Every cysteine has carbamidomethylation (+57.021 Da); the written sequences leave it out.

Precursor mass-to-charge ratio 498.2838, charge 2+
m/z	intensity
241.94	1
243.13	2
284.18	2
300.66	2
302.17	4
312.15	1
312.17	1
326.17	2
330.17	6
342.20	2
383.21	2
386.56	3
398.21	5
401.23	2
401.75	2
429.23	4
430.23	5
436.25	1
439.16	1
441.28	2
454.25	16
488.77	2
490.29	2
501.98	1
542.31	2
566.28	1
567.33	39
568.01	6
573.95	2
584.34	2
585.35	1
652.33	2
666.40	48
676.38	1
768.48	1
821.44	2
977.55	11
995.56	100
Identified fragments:
y2: 312.17
y3: 383.21
y4: 454.25
y5: 567.33
y5++: 284.18
y6: 666.40
b2: 330.17
b3: 429.23
b4: 542.31
b7: 821.44
a2: 302.17
a3: 401.23
prec: 995.56
Top candidate: DK[hydroxyisobutyryl]VLAAHR
Confidence: highly likely, 85%
PTMs: hydroxyisobutyrylation on K2
Precursor error: -2.9 ppm
Backbone bonds with an ion: 6 of 7
Neutral mass: 994.553 Da
Residues the ladder does not order: D1-K2

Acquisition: The sample is from Mus musculus. Sample details: material: kidney. Protease for the digest: trypsin. Instrument of acquisition: timsTOF Pro. Peaks come from MaxQuant's processed lists, in which most multiply charged fragments are given as 1+.